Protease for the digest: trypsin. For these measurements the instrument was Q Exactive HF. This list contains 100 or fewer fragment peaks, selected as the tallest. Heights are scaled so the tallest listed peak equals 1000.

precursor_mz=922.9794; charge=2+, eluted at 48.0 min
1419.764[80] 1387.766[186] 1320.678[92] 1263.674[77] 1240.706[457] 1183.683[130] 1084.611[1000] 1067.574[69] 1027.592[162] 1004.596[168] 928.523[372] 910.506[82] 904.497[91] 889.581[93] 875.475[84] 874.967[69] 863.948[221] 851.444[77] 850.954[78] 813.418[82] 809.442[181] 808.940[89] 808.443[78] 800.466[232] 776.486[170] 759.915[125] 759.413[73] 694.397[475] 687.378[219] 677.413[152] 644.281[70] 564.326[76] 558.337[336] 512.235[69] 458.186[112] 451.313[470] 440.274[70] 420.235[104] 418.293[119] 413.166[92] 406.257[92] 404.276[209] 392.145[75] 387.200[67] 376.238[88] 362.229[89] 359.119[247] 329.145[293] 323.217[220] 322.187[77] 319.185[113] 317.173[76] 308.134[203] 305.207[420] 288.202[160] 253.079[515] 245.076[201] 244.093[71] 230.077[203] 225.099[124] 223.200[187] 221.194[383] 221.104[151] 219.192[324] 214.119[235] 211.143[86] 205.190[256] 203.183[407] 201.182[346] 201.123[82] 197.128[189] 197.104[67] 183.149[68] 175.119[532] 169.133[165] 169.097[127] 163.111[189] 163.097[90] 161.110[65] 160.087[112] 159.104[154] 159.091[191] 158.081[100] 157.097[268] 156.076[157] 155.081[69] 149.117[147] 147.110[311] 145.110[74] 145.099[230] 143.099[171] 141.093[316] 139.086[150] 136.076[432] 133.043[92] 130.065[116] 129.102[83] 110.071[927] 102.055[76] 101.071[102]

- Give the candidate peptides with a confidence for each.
  VNDEFGVGVQIEGNVLR
Match probability: 99%

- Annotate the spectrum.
  imm. Q (101.071) | imm. E (102.055) | y1 (175.119) | b2 (214.119) | y2 (288.202) | b3 (329.145) | int NDE (359.119) | int DEF (392.145) | b4 (458.186) | y5 (558.337) | y6 (687.378) | y13^2+ (694.397) | y7 (800.466) | y8-H2O (910.506) | y8 (928.523) | y9 (1027.592) | y10-NH3 (1067.574) | y10 (1084.611) | y11 (1183.683) | y12 (1240.706) | y13 (1387.766)

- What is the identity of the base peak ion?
  The m/z 1084.611 peak is y10, meaning the last 10 residues (GVQIEGNVLR), charge 1+.